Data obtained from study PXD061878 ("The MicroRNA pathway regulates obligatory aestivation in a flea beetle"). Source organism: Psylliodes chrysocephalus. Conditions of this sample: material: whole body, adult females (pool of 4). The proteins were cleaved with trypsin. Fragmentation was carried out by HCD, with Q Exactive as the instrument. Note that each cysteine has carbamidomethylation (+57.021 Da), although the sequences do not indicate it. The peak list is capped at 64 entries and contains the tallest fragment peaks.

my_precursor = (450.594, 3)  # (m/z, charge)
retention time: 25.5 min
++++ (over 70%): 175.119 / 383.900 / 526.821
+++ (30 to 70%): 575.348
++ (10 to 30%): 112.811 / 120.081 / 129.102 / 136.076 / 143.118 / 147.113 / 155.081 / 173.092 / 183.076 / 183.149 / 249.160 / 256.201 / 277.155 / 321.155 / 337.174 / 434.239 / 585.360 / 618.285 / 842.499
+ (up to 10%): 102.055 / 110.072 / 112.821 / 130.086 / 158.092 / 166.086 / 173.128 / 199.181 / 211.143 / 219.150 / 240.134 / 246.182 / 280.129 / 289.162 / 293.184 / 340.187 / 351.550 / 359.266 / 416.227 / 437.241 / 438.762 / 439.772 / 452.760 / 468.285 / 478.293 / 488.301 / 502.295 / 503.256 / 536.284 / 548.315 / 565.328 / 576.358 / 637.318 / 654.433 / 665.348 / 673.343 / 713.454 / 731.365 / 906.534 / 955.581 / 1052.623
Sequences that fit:
1) EAPPLEKPEIVK: 99%
Mods: none | Elemental formula: C62H104N14O19 | Intensity explained: 46% | Protein: 40S ribosomal protein S15 (PSYICH_LOCUS1967, A0A9P0G803) | Residues: 69-80 | Protein's organism: Psylliodes chrysocephalus | Precursor neutral mass: 1348.760 Da | Residues the ladder does not order: E1-A2, P8-E9
Assigned peaks:
  102.055 a1
  129.102 y1-H2O
  130.086 y1-NH3
  147.113 y1
  173.092 a2
  183.076 b2-H2O
  246.182 y2
  280.129 b3-H2O
  293.184 y5^2+
  340.187 PLE internal
  351.550 y9^3+
  359.266 y3
  383.900 y10^3+
  437.241 PPLE internal
  468.285 PLEK internal
  478.293 y8^2+
  526.821 y9^2+
  575.348 y10^2+
  585.360 y5
  637.318 b6
  713.454 y6
  842.499 y7
  955.581 y8
  1052.623 y9